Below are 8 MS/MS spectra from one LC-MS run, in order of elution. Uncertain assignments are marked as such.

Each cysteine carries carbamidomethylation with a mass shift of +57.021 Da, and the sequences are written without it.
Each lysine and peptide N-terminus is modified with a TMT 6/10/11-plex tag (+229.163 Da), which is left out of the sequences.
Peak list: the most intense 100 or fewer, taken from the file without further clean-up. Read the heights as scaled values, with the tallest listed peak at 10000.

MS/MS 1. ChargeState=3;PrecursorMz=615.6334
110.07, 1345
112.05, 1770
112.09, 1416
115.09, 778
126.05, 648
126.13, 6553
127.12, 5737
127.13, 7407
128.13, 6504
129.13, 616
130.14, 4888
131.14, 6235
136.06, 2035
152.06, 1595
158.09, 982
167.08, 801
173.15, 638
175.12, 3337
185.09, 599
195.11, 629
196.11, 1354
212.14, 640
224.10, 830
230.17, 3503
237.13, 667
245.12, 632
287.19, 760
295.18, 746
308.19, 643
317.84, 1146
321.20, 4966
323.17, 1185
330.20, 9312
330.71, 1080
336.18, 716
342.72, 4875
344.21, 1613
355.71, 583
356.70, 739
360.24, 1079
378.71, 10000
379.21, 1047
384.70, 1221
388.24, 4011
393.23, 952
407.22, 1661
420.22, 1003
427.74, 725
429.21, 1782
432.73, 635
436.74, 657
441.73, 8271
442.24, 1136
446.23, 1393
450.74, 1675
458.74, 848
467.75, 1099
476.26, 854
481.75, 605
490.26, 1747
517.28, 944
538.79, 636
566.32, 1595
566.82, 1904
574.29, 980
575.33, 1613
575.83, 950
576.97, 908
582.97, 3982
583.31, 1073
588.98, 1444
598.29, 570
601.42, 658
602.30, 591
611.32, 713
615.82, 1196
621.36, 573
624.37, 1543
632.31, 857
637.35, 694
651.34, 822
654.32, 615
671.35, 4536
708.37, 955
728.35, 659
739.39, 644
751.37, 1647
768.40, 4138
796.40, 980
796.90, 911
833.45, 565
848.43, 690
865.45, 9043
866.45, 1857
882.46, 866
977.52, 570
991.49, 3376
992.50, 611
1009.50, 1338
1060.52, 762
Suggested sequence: GTPRN[Deamidated]GS[Phospho]PPPGAPSSR
Conf.: 0.90
Mods: deamidation on N5 and phosphorylation on S7 | Matched intensity: 68% | Cleavages seen: 12 of 15 | Order taken from the database: P3-R4, P13-S15
What each peak is:
* 112.09 = imm(R-NH3)
* 126.13 = tag reporter
* 127.12 = tag reporter
* 127.13 = tag reporter
* 128.13 = tag reporter
* 129.13 = tag reporter
* 130.14 = tag reporter
* 131.14 = tag reporter
* 158.09 = y1-NH3
* 167.08 = int(PS-H2O)
* 175.12 = y1
* 185.09 = int(PS)
* 195.11 = int(PP)
* 230.17 = tag ion
* 245.12 = y2-NH3
* 287.19 = b1
* 321.20 = b4++
* 323.17 = int(PPGA)
* 336.18 = y7++
* 360.24 = a2
* 378.71 = b5++
* 379.21 = b5++ isotope
* 384.70 = y8++
* 388.24 = b2
* 407.22 = b6++
* 420.22 = int(PPPGA)
* 429.21 = y4-NH3
* 441.73 = b7-H3PO4++
* 442.24 = b7-H3PO4++ isotope
* 446.23 = y4
* 490.26 = b8-H3PO4++
* 517.28 = y5
* 538.79 = b9-H3PO4++
* 574.29 = y6
* 582.97 = parent-H3PO4+++
* 583.31 = parent-H3PO4+++ isotope
* 624.37 = b4-NH3
* 651.34 = b12-H3PO4++
* 654.32 = y7-NH3
* 671.35 = y7
* 739.39 = b5-NH3
* 751.37 = y8-NH3
* 768.40 = y8
* 848.43 = y9-NH3
* 865.45 = y9
* 866.45 = y9 isotope
* 882.46 = b7-H3PO4
* 991.49 = y11-H3PO4
* 992.50 = y11-H3PO4 isotope

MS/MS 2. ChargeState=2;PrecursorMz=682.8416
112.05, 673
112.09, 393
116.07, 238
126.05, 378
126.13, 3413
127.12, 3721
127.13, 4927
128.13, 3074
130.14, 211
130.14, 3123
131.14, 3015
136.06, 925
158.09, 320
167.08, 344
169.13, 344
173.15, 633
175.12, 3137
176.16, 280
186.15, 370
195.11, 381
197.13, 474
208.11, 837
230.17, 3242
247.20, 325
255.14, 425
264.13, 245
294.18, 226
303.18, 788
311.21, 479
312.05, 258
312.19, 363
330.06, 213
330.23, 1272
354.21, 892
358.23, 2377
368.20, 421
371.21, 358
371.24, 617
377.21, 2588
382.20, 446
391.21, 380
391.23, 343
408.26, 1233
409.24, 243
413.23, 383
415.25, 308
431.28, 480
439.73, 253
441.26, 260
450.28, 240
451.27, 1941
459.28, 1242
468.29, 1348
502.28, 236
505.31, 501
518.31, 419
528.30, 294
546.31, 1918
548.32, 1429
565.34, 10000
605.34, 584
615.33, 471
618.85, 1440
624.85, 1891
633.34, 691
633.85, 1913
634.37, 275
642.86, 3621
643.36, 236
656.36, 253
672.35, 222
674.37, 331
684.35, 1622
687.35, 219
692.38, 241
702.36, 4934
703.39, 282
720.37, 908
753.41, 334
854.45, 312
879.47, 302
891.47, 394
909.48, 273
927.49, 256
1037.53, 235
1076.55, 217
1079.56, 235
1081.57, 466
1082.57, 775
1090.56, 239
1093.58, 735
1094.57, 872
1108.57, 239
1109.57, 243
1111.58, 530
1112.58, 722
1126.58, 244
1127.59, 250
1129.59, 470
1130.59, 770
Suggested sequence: QTSSS[Phospho]PPPVR
Conf.: 0.98
Mods: phosphorylation on S5 | Matched intensity: 65% | Cleavages seen: 8 of 9 | Order taken from the database: P8-V9
What each peak is:
* 112.09 = imm(R-NH3)
* 126.13 = tag reporter
* 127.12 = tag reporter
* 127.13 = tag reporter
* 128.13 = tag reporter
* 130.14 = tag reporter
* 130.14 = tag reporter
* 131.14 = tag reporter
* 158.09 = y1-NH3
* 169.13 = int(PV-CO)
* 175.12 = y1
* 195.11 = int(PP)
* 197.13 = int(PV)
* 230.17 = tag ion
* 294.18 = int(PPV)
* 330.23 = a1
* 354.21 = y3-NH3
* 358.23 = b1
* 371.24 = y3
* 391.23 = int(PPPV)
* 431.28 = a2
* 441.26 = b2-H2O
* 450.28 = y4-H2O
* 451.27 = y4-NH3
* 459.28 = b2
* 468.29 = y4
* 518.31 = a3
* 528.30 = b3-H2O
* 546.31 = b3
* 548.32 = y5-NH3
* 565.34 = y5
* 605.34 = a4
* 615.33 = b4-H2O
* 633.34 = b4
* 633.85 = parent-H3PO4++
* 634.37 = y6-H3PO4
* 702.36 = b5-H3PO4
* 909.48 = y9-H3PO4

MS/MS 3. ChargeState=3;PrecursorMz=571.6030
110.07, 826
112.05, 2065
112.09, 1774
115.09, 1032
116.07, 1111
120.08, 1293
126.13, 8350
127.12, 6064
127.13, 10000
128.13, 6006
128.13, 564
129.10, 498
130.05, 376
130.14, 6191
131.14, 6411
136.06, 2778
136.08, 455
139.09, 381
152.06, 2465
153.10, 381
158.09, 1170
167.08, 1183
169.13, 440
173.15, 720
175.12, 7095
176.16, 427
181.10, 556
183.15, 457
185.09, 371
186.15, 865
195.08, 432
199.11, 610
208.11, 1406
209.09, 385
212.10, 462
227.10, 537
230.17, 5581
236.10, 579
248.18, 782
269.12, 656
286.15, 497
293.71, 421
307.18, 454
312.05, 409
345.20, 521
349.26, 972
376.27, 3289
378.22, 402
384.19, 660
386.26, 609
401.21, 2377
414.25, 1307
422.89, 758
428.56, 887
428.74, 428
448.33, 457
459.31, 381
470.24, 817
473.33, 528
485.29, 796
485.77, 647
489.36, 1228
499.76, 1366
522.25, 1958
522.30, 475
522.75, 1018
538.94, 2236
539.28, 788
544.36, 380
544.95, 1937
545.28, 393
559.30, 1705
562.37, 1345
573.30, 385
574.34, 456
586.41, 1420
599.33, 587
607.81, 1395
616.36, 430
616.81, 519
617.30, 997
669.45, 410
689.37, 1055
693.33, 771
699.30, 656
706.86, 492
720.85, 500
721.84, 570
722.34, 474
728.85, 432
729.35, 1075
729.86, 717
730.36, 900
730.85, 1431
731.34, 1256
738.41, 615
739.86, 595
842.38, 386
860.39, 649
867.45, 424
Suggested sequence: PSANRENFS[Phospho]PER
Conf.: 0.99
Mods: phosphorylation on S9 | Matched intensity: 57% | Cleavages seen: 8 of 11 | Order taken from the database: P1-S2, E6-N7, P10-E11
What each peak is:
* 112.09 = imm(R-NH3)
* 120.08 = imm(F)
* 126.13 = tag reporter
* 127.12 = tag reporter
* 127.13 = tag reporter
* 128.13 = tag reporter
* 128.13 = tag reporter
* 130.14 = tag reporter
* 131.14 = tag reporter
* 158.09 = y1-NH3
* 175.12 = y1
* 230.17 = tag ion
* 286.15 = y2-H2O
* 378.22 = b5++
* 384.19 = y3-NH3
* 386.26 = a2
* 401.21 = y3
* 414.25 = b2
* 470.24 = y4-H3PO4
* 485.29 = b3
* 499.76 = b7++
* 538.94 = parent-H3PO4+++
* 539.28 = parent-H3PO4+++ isotope
* 573.30 = b8++
* 599.33 = b4
* 607.81 = b9-H3PO4++
* 617.30 = y5-H3PO4
* 720.85 = b11-H3PO4++
* 738.41 = b5-NH3
* 860.39 = y7-H3PO4
* 867.45 = b6-NH3

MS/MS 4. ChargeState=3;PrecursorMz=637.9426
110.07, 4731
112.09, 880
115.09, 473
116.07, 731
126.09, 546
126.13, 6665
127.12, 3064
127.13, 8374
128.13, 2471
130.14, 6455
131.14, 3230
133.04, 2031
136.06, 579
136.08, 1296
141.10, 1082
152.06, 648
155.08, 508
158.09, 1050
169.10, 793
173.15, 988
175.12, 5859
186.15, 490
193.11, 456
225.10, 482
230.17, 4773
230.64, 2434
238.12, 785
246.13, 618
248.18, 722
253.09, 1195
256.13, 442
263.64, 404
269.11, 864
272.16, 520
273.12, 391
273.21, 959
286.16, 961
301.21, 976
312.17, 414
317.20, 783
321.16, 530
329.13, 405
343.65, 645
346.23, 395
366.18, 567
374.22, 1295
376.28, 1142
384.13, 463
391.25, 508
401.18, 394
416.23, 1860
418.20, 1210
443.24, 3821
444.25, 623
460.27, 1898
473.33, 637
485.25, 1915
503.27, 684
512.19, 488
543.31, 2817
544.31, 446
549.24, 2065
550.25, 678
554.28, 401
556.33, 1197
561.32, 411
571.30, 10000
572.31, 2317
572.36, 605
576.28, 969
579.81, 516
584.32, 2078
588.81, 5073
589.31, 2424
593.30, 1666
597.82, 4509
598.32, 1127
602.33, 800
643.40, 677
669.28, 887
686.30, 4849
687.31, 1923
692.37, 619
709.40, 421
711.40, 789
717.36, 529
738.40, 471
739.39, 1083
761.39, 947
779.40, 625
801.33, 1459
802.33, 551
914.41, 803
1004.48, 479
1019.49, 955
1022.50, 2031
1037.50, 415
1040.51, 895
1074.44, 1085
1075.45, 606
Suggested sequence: SGS[Phospho]QPACLDHMQDR picked at isotope +1
Conf.: 0.99
Mods: phosphorylation on S3 | Matched intensity: 58% | Cleavages seen: 10 of 13 | Order taken from the database: S3-Q4, P5-A6, Q12-D13
What each peak is:
* 110.07 = imm(H)
* 112.09 = imm(R-NH3)
* 126.13 = tag reporter
* 127.12 = tag reporter
* 127.13 = tag reporter
* 128.13 = tag reporter
* 130.14 = tag reporter
* 131.14 = tag reporter
* 133.04 = imm(C(cam))
* 158.09 = y1-NH3
* 175.12 = y1
* 230.17 = tag ion
* 273.12 = y2-NH3
* 317.20 = b1
* 329.13 = int(PAC)
* 343.65 = y5++
* 346.23 = a2
* 366.18 = int(LDH)
* 374.22 = b2
* 401.18 = y3-NH3
* 418.20 = y3
* 443.24 = b3-H3PO4
* 444.25 = b3-H3PO4 isotope
* 512.19 = int(DHMQ)
* 549.24 = y4
* 550.25 = y4 isotope
* 571.30 = b4-H3PO4
* 572.31 = b4-H3PO4 isotope
* 669.28 = b4
* 686.30 = y5
* 687.31 = y5 isotope
* 739.39 = b6-H3PO4
* 801.33 = y6
* 802.33 = y6 isotope
* 914.41 = y7
* 1074.44 = y8
* 1075.45 = y8 isotope

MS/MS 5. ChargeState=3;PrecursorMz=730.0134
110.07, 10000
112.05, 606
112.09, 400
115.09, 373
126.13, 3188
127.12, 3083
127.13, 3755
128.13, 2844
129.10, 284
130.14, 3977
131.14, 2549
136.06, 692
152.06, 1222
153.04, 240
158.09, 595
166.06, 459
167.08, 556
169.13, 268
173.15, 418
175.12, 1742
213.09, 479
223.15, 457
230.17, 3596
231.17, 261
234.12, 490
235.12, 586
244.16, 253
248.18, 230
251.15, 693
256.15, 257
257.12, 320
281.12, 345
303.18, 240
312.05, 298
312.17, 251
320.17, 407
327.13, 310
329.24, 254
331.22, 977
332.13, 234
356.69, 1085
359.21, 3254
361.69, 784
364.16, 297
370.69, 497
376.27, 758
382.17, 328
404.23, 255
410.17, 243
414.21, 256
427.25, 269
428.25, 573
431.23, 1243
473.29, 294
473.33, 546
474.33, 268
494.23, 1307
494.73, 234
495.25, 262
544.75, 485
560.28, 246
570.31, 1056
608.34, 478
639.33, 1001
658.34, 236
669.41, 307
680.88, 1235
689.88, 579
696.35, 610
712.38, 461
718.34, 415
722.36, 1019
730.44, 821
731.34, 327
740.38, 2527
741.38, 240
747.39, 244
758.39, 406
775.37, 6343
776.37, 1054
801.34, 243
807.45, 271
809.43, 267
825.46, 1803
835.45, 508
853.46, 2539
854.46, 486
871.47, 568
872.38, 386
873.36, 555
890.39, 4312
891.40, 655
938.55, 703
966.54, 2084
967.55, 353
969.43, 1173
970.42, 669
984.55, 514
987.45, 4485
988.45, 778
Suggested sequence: EPNS[Phospho]TILHPN[Deamidated]GGTEQGAR
Conf.: 0.90
Mods: phosphorylation on S4 and deamidation on N10 | Matched intensity: 75% | Cleavages seen: 10 of 17 | Order taken from the database: P2-N3, S4-H8, G12-T13, G16-A17
What each peak is:
* 110.07 = imm(H)
* 112.09 = imm(R-NH3)
* 126.13 = tag reporter
* 127.12 = tag reporter
* 127.13 = tag reporter
* 128.13 = tag reporter
* 130.14 = tag reporter
* 131.14 = tag reporter
* 158.09 = y1-NH3
* 175.12 = y1
* 213.09 = int(PN[Deamidated])
* 223.15 = int(LH-CO)
* 230.17 = tag ion
* 231.17 = tag ion isotope
* 235.12 = int(HP)
* 251.15 = int(LH)
* 257.12 = int(QGA)
* 303.18 = y3
* 327.13 = int(PN[Deamidated]GG)
* 331.22 = a1
* 359.21 = b1
* 414.21 = y4-NH3
* 431.23 = y4
* 494.23 = y10++
* 494.73 = y10++ isotope
* 560.28 = y5
* 570.31 = b3
* 639.33 = b4-H3PO4
* 658.34 = b10-H3PO4++
* 718.34 = y7
* 740.38 = b5-H3PO4
* 741.38 = b5-H3PO4 isotope
* 775.37 = y8
* 776.37 = y8 isotope
* 801.34 = y15-NH3++
* 853.46 = b6-H3PO4
* 854.46 = b6-H3PO4 isotope
* 872.38 = y9-H2O
* 873.36 = y9-NH3
* 890.39 = y9
* 891.40 = y9 isotope
* 966.54 = b7-H3PO4
* 967.55 = b7-H3PO4 isotope
* 969.43 = y10-H2O
* 970.42 = y10-NH3
* 987.45 = y10
* 988.45 = y10 isotope

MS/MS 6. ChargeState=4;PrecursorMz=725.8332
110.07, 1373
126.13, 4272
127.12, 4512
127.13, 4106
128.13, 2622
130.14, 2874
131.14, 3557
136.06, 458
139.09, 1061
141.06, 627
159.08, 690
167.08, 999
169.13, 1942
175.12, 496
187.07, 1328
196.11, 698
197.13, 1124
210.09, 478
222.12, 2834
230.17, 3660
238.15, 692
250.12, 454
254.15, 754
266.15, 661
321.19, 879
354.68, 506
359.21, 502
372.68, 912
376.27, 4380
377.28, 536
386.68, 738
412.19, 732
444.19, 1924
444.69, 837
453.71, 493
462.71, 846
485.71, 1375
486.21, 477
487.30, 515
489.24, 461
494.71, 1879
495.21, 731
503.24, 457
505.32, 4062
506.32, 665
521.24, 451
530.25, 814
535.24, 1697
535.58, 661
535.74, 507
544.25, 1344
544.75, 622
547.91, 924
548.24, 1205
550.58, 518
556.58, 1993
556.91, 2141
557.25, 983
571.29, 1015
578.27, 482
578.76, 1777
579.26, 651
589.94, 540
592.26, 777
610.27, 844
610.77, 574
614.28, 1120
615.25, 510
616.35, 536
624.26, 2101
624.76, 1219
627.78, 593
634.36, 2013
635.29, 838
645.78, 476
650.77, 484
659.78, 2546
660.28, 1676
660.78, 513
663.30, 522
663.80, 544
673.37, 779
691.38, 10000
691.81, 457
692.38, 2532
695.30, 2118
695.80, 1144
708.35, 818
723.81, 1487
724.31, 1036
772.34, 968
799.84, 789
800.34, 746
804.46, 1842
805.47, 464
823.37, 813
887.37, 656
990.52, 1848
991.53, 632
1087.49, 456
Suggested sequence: EM[Oxidation]EHN[Deamidated]T[Phospho]VCAAGTSPVGEIGEEK
Conf.: 0.90
Mods: oxidation on M2, deamidation on N5 and phosphorylation on T6 | Matched intensity: 55% | Cleavages seen: 10 of 21 | Order taken from the database: M2-E3, T6-V15, G16-E17
What each peak is:
* 110.07 = imm(H)
* 126.13 = tag reporter
* 127.12 = tag reporter
* 127.13 = tag reporter
* 128.13 = tag reporter
* 130.14 = tag reporter
* 131.14 = tag reporter
* 230.17 = tag ion
* 254.15 = int(PVG)
* 359.21 = b1
* 376.27 = y1
* 377.28 = y1 isotope
* 386.68 = b4++
* 444.19 = b5++
* 444.69 = b5++ isotope
* 485.71 = b6-H3PO4++
* 486.21 = b6-H3PO4++ isotope
* 487.30 = y2-H2O
* 505.32 = y2
* 506.32 = y2 isotope
* 535.24 = b7-H3PO4++
* 535.74 = b7-H3PO4++ isotope
* 571.29 = b3-CH4SO
* 615.25 = b8-H3PO4++
* 616.35 = y3-H2O
* 634.36 = y3
* 635.29 = b3
* 650.77 = b9-H3PO4++
* 673.37 = y4-H2O
* 691.38 = y4
* 692.38 = y4 isotope
* 708.35 = b4-CH4SO
* 772.34 = b4
* 804.46 = y5
* 805.47 = y5 isotope
* 823.37 = b5-CH4SO
* 887.37 = b5
* 990.52 = y7
* 991.53 = y7 isotope

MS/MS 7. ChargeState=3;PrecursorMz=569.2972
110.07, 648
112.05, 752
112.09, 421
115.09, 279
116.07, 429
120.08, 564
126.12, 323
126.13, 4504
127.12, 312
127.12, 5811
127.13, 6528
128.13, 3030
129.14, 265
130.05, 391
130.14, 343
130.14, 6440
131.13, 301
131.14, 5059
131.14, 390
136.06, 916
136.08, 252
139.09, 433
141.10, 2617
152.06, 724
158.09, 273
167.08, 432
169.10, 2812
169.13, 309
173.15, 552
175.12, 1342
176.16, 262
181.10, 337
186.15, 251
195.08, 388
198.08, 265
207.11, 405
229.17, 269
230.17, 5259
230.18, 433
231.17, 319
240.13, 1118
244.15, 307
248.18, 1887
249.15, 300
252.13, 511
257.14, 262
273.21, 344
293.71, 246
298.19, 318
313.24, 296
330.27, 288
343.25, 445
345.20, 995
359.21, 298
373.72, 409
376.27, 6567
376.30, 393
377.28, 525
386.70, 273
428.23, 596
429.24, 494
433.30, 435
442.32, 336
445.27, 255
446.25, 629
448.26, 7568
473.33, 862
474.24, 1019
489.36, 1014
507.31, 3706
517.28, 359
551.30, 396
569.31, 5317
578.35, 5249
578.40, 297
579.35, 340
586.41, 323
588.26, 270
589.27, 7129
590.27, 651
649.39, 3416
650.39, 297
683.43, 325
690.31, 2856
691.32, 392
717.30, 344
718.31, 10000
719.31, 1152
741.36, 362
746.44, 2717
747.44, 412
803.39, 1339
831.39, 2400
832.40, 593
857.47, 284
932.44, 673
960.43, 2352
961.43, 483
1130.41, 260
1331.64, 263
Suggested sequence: DEDEIEPAAMK
Conf.: 0.99
Mods: only the fixed ones | Matched intensity: 73% | Cleavages seen: 10 of 10 | Order taken from the database: none
What each peak is:
* 126.12 = tag reporter
* 126.13 = tag reporter
* 127.12 = tag reporter
* 127.12 = tag reporter
* 127.13 = tag reporter
* 128.13 = tag reporter
* 129.14 = tag reporter
* 130.14 = tag reporter
* 130.14 = tag reporter
* 131.13 = tag reporter
* 131.14 = tag reporter
* 131.14 = tag reporter
* 141.10 = int(PA-CO)
* 169.10 = int(PA)
* 230.17 = tag ion
* 231.17 = tag ion isotope
* 240.13 = int(PAA)
* 345.20 = b1
* 373.72 = y5++
* 376.27 = y1
* 377.28 = y1 isotope
* 446.25 = a2
* 474.24 = b2
* 507.31 = y2
* 578.35 = y3
* 579.35 = y3 isotope
* 589.27 = b3
* 590.27 = b3 isotope
* 649.39 = y4
* 650.39 = y4 isotope
* 690.31 = a4
* 691.32 = a4 isotope
* 718.31 = b4
* 719.31 = b4 isotope
* 746.44 = y5
* 747.44 = y5 isotope
* 803.39 = a5
* 831.39 = b5
* 832.40 = b5 isotope
* 857.47 = y6-H2O
* 932.44 = a6
* 960.43 = b6
* 961.43 = b6 isotope

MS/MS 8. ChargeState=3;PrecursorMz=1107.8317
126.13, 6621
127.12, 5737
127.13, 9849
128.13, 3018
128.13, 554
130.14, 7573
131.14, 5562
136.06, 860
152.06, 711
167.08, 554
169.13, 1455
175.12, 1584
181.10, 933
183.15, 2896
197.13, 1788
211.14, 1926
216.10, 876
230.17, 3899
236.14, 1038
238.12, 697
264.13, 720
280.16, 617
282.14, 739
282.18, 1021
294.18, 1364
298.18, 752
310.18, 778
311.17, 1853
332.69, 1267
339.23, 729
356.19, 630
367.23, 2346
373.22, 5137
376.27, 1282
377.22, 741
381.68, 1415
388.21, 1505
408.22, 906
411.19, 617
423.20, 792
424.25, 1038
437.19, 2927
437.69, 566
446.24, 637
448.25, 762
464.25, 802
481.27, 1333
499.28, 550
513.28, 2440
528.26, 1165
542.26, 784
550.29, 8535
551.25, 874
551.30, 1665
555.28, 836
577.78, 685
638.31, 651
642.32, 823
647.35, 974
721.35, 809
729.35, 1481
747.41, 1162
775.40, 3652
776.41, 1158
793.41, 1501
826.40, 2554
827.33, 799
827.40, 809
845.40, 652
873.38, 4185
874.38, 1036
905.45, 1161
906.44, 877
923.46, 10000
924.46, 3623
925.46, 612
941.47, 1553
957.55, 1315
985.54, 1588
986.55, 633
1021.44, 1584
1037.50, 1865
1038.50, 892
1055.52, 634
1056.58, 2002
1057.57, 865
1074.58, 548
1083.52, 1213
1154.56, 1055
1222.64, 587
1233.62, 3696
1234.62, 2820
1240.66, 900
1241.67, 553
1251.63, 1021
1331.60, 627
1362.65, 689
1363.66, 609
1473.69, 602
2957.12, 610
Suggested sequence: HGGS[Phospho]PQPLATT[Phospho]PLSQEPVNPPSEAS[Phospho]PTR
Conf.: 0.65
Runners-up: HGGS[Phospho]PQPLATTPLS[Phospho]QEPVNPPSEAS[Phospho]PTR (confidence 0.25); HGGS[Phospho]PQPLAT[Phospho]TPLSQEPVNPPSEAS[Phospho]PTR (confidence 0.10)
The peaks do not settle the modification site.
What each peak is (best match):
* 126.13 = tag reporter
* 127.12 = tag reporter
* 127.13 = tag reporter
* 128.13 = tag reporter
* 128.13 = tag reporter
* 130.14 = tag reporter
* 131.14 = tag reporter
* 169.13 = int(PV-CO)
* 175.12 = y1
* 183.15 = int(PL-CO)
* 197.13 = int(PV)
* 211.14 = int(PL)
* 216.10 = int(SQ)
* 230.17 = tag ion
* 264.13 = int(PPS-H2O)
* 280.16 = int(PLS-H2O)
* 282.14 = int(PPS)
* 282.18 = int(PLA)
* 298.18 = int(PLS)
* 311.17 = int(PVN)
* 339.23 = a1
* 356.19 = y3-NH3
* 367.23 = b1
* 373.22 = y3
* 388.21 = b6-H3PO4++
* 408.22 = int(PVNP)
* 411.19 = int(PPSE)
* 424.25 = b2
* 437.19 = b6++
* 437.69 = b6++ isotope
* 481.27 = b3
* 513.28 = y5-H3PO4
* 542.26 = b8++
* 550.29 = b4-H3PO4
* 551.30 = b4-H3PO4 isotope
* 555.28 = int(PLSQE)
* 577.78 = b9++
* 642.32 = y6-H3PO4
* 647.35 = b5-H3PO4
* 729.35 = y7-H3PO4
* 775.40 = b6-H3PO4
* 776.41 = b6-H3PO4 isotope
* 826.40 = y8-H3PO4
* 827.33 = y7
* 827.40 = y8-H3PO4 isotope
* 873.38 = b6
* 874.38 = b6 isotope
* 923.46 = y9-H3PO4
* 924.46 = y9-H3PO4 isotope
* 925.46 = y9-H3PO4 2nd isotope
* 985.54 = b8-H3PO4
* 986.55 = b8-H3PO4 isotope
* 1021.44 = y9
* 1037.50 = y10-H3PO4
* 1038.50 = y10-H3PO4 isotope
* 1055.52 = a8
* 1056.58 = b9-H3PO4
* 1083.52 = b8
* 1154.56 = b9
* 1233.62 = y12-H3PO4
* 1234.62 = y12-H3PO4 isotope
* 1331.60 = y12
* 1362.65 = y13-H3PO4
* 1363.66 = y13-H3PO4 isotope

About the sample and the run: Source organism: Homo sapiens. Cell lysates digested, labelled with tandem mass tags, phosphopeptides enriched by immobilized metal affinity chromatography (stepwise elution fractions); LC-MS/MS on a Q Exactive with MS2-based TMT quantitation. Proteins were cut into peptides with trypsin. Measured on Q Exactive.